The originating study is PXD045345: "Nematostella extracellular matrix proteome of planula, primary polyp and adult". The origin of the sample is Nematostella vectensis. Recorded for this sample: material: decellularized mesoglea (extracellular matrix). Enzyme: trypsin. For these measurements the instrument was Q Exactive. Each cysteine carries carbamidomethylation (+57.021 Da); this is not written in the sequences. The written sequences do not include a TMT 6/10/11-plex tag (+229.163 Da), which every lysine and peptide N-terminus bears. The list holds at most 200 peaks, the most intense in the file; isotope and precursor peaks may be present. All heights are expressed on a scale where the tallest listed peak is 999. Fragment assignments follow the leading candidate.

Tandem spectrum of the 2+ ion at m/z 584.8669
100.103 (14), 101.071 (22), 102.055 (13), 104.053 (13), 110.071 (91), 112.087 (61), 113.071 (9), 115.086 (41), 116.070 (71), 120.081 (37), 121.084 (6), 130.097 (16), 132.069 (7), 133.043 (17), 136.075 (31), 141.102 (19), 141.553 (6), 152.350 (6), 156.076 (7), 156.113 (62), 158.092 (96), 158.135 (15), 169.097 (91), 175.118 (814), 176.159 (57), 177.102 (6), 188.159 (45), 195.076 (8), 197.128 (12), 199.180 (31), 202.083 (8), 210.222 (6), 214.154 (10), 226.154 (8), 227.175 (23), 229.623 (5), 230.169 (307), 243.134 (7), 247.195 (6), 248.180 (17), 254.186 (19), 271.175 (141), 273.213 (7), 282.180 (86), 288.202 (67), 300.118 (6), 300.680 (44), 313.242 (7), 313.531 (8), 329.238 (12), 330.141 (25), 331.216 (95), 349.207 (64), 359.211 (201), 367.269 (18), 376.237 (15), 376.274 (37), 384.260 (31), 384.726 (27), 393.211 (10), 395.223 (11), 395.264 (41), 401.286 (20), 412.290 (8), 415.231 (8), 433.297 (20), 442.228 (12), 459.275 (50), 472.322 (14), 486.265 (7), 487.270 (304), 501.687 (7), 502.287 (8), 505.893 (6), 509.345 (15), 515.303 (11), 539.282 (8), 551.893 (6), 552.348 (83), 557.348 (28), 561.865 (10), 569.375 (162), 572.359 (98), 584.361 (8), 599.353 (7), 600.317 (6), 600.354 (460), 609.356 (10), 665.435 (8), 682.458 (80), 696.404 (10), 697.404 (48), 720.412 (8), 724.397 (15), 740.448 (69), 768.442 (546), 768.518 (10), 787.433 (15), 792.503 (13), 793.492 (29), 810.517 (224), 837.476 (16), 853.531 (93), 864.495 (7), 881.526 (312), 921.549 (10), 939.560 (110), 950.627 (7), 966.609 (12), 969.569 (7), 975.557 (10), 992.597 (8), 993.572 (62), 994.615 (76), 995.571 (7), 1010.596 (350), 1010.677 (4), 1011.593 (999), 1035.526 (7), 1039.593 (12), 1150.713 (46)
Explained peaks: 175.118 [y1], 288.202 [y2], 401.286 [y3], 472.322 [y4], 569.375 [y5], 682.458 [y6], 810.517 [y7], 359.211 [b1], 487.270 [b2], 600.354 [b3], 697.404 [b4], 768.442 [b5], 881.526 [b6], 994.615 [b7], 158.092 [y1-17], 271.175 [y2-17], 384.260 [y3-17], 552.348 [y5-17], 665.435 [y6-17], 793.492 [y7-17], 864.495 [b6-17], 331.216 [a1], 459.275 [a2], 572.359 [a3], 740.448 [a5], 853.531 [a6], 966.609 [a7], 141.102 [internal PA-28], 169.097 [internal PA], 199.180 [internal IL-28], 227.175 [internal IL], 282.180 [internal LPA], 395.264 [internal LPAI], 101.071 [imm(Q)], 102.055 [imm(E)], 112.087 [imm(R-17)], 230.169 [intact tag]
Candidates, best first:
- EQLPAILR: 99%
Modifications: only the fixed ones | Chemical formula: C50[13C]4H94N13[15N]O14 | Intensity explained: 63% | Cleavages seen: 7 of 7 | Protein: Uncharacterized protein (NEMVEDRAFT_v1g370, A7SXE4) | Location: 238-245 | Residues whose order the peaks leave open: none